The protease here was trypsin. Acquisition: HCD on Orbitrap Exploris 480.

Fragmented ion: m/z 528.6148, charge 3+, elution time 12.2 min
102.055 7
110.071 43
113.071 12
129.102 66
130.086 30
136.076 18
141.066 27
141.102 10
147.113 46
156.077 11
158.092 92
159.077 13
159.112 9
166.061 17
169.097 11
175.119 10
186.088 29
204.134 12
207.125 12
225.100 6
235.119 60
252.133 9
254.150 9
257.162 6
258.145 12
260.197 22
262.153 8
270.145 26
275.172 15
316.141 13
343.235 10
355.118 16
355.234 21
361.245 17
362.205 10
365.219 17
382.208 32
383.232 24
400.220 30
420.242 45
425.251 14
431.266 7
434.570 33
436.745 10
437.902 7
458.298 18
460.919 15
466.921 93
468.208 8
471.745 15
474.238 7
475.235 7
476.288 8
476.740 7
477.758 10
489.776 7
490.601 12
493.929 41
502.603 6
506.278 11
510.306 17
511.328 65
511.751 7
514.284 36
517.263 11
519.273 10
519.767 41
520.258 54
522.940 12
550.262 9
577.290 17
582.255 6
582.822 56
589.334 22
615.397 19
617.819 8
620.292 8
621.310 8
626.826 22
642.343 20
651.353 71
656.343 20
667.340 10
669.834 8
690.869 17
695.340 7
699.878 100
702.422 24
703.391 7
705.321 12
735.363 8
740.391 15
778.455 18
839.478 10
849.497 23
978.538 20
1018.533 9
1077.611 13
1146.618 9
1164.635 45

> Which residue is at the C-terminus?
K (lysine).

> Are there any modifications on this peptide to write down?
Negative.

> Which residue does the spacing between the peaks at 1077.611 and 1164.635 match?
The gap equals 87.024 and corresponds to serine (S), which has a residue mass of 87.032.

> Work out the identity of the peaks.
{"102.055": "imm(E)", "110.071": "imm(H)", "129.102": "y1-H2O+", "130.086": "y1-NH3+", "136.076": "imm(Y)", "147.113": "y1+", "158.092": "a2+", "186.088": "b2+", "425.251": "y7++", "434.570": "y11+++", "466.921": "y12+++", "489.776": "y8++", "490.601": "y13+++", "522.940": "precursor-NH3+++", "550.262": "internal PHSVE", "582.822": "y10++", "615.397": "y5+", "620.292": "b11++", "642.343": "y11-H2O++", "651.353": "y11++", "669.834": "b12++", "690.869": "y12-H2O++", "699.878": "y12++", "778.455": "y6+", "849.497": "y7+", "978.538": "y8+", "1077.611": "y9+", "1146.618": "y10-H2O+", "1164.635": "y10+"}

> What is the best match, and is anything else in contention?
#1 NAPHSVEAYNRVVK 99%